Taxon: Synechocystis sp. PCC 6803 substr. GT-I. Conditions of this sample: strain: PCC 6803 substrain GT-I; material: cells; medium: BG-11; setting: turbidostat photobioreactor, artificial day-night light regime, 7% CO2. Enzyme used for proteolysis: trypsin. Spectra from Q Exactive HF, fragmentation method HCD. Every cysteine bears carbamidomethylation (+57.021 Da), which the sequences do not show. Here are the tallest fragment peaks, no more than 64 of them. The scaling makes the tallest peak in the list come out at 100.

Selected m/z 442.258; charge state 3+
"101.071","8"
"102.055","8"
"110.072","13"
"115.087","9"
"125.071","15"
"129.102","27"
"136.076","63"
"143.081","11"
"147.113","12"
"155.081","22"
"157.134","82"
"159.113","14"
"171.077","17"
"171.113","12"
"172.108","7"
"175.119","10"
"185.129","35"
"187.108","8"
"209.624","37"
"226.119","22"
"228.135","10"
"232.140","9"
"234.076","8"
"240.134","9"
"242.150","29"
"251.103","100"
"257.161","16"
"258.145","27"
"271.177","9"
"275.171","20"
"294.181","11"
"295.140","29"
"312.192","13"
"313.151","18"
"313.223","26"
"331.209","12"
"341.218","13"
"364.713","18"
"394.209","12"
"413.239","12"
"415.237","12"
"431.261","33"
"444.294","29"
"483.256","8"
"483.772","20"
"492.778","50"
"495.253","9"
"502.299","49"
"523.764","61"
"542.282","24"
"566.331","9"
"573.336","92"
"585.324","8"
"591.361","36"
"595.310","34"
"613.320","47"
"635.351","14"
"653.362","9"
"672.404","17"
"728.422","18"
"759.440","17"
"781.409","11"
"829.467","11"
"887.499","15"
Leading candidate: ALGVPGASVAAGVQK, probability 0.99
Modified residues: none
Share of listed intensity explained: 46%
Bond coverage: 11 of 14
Species: Synechocystis sp.
Specificity: one end was not made by the enzyme
Order not shown by the fragments: A1-L2, G6-A7, G12-V13
Peak identities: 101.071 = imm Q | 129.102 = y1-H2O | 147.113 = y1 | 157.134 = a2 | 185.129 = b2 | 226.119 = PGA internal | 228.135 = AGV internal | 242.150 = b3 | 257.161 = y2-H2O | 258.145 = y2-NH3 | 275.171 = y2 | 313.151 = PGAS internal | 313.223 = a4 | 341.218 = b4 | 431.261 = y4 | 483.256 = PGASVA internal | 483.772 = y11-H2O^2 | 492.778 = y11^2 | 502.299 = y5 | 566.331 = b7 | 573.336 = y6 | 635.351 = b8-H2O | 653.362 = b8 | 672.404 = y7 | 759.440 = y8 | 887.499 = y10